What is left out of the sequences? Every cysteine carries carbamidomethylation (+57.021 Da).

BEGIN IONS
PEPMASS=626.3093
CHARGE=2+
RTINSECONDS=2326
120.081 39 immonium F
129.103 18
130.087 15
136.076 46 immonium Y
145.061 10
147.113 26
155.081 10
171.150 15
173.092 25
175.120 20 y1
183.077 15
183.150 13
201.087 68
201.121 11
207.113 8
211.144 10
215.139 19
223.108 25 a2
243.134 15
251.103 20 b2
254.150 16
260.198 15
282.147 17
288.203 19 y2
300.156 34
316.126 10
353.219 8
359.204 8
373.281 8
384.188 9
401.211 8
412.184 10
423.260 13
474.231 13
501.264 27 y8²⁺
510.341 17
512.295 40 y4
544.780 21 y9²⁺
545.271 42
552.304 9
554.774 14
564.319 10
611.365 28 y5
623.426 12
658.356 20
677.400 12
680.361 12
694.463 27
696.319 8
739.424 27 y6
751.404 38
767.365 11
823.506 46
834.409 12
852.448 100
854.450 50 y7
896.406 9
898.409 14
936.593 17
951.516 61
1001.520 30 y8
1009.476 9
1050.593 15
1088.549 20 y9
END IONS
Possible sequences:
#1 YSFDQVSHLR - 0.99
Formula: C56H82N16O17; Matched intensity: 30%; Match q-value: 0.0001; Protein: Aldehyde dehydrogenase family 3 member A2a isoform X1 (aldh3a2a, A0A8M3ASN0); Measured neutral mass: 1250.604 Da
Probably mixed in: GSGNLEAIHLIK (2+, m/z 626.36): b2 (145.061), y1 (147.113), y2 (260.198), b4 (316.126), y3 (373.281), y4 (510.341), y5 (623.426), y6 (694.463), y7 (823.506), y8 (936.593)

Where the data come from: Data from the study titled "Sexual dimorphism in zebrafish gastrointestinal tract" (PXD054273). Sampled organism(s): Danio rerio. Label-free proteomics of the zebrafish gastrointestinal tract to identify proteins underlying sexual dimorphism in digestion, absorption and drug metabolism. GI tract homogenized in 1% SDS with sonication; proteins run ~2 cm into 12% SDS-PAGE, in-gel reduction, alkylation and trypsin digestion; peptides extracted with formic acid/acetonitrile; label-free LC-MS/MS on Q Exactive HF. Sample details: material: gastrointestinal tract. Digestion of the proteins employed trypsin. Fragmentation by HCD; spectra measured on Q Exactive HF.